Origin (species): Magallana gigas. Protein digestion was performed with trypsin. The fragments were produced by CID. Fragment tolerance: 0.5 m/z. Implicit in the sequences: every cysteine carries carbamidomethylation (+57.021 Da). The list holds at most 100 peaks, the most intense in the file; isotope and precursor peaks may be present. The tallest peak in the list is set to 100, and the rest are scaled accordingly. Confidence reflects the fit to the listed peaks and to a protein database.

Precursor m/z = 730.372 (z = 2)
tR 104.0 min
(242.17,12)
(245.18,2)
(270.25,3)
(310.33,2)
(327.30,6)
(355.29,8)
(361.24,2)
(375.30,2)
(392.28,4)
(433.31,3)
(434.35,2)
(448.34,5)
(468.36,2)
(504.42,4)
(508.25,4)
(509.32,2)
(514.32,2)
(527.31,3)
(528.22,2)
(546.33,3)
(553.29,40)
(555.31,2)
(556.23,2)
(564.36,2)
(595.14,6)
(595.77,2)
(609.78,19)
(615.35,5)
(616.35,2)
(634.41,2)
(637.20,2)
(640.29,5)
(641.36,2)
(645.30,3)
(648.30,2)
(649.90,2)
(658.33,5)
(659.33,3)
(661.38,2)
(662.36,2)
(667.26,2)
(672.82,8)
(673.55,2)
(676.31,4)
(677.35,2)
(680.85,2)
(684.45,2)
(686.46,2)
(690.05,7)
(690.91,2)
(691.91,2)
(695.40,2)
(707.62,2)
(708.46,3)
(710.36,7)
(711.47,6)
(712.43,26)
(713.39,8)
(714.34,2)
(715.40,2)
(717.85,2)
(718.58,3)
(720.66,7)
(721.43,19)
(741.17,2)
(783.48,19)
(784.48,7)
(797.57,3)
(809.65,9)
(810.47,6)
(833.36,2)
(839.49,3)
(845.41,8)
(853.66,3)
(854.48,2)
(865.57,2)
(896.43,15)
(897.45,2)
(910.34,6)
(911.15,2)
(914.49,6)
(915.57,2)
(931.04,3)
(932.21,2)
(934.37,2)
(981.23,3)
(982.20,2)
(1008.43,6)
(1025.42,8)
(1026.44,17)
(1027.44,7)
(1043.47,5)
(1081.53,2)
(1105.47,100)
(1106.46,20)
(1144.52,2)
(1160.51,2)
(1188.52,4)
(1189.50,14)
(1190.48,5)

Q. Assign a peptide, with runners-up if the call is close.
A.
1. GLALPYNPADCLR (0.99)

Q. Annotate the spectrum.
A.
- 448.34: y3
- 845.41: y7
- 1008.43: y8
- 1105.47: y9
- 553.29: y9²⁺
- 609.78: y10²⁺
- 242.17: b3
- 355.29: b4
- 615.35: b6
- 270.25: y2-H2O
- 546.33: y4-NH3
- 712.43: b7-NH3
- 327.30: a4
- 1144.52: a11
- 721.43: parent-H2O²⁺
- 1106.46: y9 13C

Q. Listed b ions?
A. b3, b4 and b6.

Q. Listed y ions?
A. y3, y7, y8, y9 and y10.

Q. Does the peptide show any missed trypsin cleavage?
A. Missed sites: 0.

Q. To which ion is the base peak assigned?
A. The peak at m/z 1105.47 is y9: the last 9 residues (PYNPADCLR), charge 1+.